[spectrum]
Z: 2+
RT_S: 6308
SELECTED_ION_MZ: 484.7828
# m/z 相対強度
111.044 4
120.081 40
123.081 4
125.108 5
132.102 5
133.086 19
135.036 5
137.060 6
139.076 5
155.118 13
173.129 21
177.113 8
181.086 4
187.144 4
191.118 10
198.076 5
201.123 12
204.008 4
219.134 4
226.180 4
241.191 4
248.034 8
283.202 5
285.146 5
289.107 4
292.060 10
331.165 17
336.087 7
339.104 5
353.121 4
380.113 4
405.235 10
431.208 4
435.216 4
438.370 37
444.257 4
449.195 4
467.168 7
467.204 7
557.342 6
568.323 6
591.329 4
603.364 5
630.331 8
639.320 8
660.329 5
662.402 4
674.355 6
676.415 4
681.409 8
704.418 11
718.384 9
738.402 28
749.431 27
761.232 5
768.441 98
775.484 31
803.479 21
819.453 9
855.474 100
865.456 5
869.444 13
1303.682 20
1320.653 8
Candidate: LSSLRFVF
Reliability: secure
Other contenders: none found
Monoisotopic mass: 967.5491 Da | Precursor mass error: +2.0 ppm | Explained intensity: 45% | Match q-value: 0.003 | Protein match: Nischarin (NISCH, Q9Y2I1) | Location: 754-761 | Observed mass: 967.551 Da | Order taken from the database: F6-V7
Labelled peaks:
120.081 → F immonium
173.129 → a2
201.123 → b2
444.257 → int SSLR
557.342 → b5
568.323 → y4
681.409 → y5
768.441 → y6
775.484 → a7
803.479 → b7
855.474 → y7

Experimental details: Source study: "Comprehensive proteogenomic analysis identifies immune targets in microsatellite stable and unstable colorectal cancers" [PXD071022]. Organism(s): Homo sapiens. Conditions of this sample: material: primary tumor tissue (colon); clinical group: colorectal signet ring cell carcinoma; extract: HLA class I peptides (W6/32 immunoprecipitation). These peptides were analyzed without prior protease digestion. Spectra were acquired on Orbitrap Ascend.